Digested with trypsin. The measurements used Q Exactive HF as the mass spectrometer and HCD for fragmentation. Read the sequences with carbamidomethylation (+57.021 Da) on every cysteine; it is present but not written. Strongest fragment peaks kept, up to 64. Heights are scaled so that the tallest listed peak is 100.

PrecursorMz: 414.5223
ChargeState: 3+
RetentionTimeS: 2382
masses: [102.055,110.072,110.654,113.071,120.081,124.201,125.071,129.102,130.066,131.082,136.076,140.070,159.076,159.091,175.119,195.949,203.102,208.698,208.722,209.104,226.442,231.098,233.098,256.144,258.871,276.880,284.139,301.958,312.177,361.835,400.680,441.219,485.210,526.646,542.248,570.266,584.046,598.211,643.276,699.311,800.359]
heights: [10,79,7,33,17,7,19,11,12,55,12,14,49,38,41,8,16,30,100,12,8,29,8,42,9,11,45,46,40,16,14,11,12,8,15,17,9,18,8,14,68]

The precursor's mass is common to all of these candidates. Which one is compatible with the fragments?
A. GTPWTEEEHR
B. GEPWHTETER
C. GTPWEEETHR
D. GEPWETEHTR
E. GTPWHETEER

It's A: GTPWTEEEHR. Count the b and y ions that match: 9 for A, 1 for B, 6 for C, 1 for D and 5 for E.

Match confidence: very strong, 99%
Matched peaks:
mz,ion
175.119,y1
312.177,y2
441.219,y3
570.266,y4
699.311,y5
800.359,y6
400.680,y6++
542.248,y8++
361.835,y8+++
159.076,b2
485.210,y7-NH3++
131.082,a2
203.102,TE-CO internal
231.098,TE internal
256.144,PW-CO internal
284.139,PW internal
643.276,PWTEE internal
102.055,imm E
110.072,imm H
159.091,imm W